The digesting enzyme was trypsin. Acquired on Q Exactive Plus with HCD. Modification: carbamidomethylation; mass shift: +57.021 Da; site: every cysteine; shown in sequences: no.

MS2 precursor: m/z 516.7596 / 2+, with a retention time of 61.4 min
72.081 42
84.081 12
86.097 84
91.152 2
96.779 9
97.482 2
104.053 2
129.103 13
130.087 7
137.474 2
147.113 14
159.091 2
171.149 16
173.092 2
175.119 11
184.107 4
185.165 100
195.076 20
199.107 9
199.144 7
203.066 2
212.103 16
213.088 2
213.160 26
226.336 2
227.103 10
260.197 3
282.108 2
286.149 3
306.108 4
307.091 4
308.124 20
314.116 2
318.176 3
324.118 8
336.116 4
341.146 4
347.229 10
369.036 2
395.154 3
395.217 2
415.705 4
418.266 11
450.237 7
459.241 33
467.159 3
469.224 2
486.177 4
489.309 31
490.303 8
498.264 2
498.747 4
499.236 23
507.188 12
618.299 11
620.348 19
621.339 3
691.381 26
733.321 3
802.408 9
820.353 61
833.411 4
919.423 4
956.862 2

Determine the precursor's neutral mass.
The value is 1031.505 Da, the product of (m/z − 1.00728) and 2.

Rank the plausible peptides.
LVSDEWQR, probability 99%

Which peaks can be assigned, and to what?
175.119 = y1+, 618.299 = y4+, 733.321 = y5+, 820.353 = y6+, 919.423 = y7+, 213.160 = b2+, 286.149 = y2-NH3+, 185.165 = a2+, 203.066 = SD internal, 72.081 = Imm-V, 86.097 = Imm-L/I, 159.091 = Imm-W
Probably co-isolated: NPEAMAASLK (2+), giving 147.113 = y1+, 212.103 = b2+, 260.197 = y2+, 341.146 = b3+, 347.229 = y3+, 418.266 = y4+, 691.381 = y7+